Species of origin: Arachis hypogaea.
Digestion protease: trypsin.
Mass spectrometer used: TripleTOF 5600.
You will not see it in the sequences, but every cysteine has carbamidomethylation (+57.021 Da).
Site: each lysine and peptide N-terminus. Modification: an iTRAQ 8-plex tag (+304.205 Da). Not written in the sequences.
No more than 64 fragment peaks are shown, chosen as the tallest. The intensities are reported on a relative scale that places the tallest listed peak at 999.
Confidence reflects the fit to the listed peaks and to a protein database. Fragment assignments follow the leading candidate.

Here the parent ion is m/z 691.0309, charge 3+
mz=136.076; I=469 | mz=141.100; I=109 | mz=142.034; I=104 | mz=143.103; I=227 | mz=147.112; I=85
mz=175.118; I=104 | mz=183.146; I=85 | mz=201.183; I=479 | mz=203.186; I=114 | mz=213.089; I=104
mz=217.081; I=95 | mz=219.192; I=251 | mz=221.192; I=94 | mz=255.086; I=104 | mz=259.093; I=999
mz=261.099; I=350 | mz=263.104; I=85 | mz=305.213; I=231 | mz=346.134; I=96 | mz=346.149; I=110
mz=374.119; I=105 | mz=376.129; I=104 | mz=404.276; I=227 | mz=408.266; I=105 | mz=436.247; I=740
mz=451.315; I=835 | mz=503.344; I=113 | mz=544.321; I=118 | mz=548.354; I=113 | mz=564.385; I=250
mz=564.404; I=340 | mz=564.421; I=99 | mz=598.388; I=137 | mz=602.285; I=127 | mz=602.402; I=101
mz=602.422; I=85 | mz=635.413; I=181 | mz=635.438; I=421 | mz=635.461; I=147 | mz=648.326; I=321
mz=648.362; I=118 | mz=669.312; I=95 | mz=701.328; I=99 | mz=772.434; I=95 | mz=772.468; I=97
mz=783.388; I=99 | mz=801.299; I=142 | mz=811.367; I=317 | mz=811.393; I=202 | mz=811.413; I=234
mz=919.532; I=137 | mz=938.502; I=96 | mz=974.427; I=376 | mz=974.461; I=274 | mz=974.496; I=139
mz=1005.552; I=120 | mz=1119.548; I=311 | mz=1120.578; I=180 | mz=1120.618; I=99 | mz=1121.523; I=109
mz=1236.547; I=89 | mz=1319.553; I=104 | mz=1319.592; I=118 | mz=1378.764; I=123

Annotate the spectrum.
Imm-Y at 136.08, intact tag at 305.21, b1 at 436.25, y1 at 451.32, y2 at 564.40, y3 at 635.44, b3 at 648.33, b4 at 811.39, b5 at 974.46, b6 at 1121.52, b7 at 1236.55, b8-H2O at 1319.59

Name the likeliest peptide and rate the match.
{"MPDYYFDTVALK": "confident, 99%"}

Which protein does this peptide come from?
Puromycin-sensitive aminopeptidase (Ahy_B03g064170, A0A444ZZ57), residues 108 to 119.

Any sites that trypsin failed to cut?
There are none.

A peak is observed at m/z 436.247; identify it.
The identity of the m/z 436.247 peak is b1: the first residue (M), charge 1+.